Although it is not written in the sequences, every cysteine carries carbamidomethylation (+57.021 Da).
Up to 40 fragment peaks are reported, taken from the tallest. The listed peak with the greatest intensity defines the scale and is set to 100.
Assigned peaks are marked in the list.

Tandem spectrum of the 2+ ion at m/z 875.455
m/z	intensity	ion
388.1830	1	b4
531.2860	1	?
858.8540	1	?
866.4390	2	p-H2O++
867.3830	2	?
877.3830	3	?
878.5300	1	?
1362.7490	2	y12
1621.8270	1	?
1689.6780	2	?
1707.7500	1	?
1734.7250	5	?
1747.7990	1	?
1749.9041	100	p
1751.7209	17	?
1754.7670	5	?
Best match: SGKDPNHFRPAGLPEK (60%)

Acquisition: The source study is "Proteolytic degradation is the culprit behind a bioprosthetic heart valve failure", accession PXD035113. Sample origin: Homo sapiens. Digest: trypsin. These spectra were measured on maXis.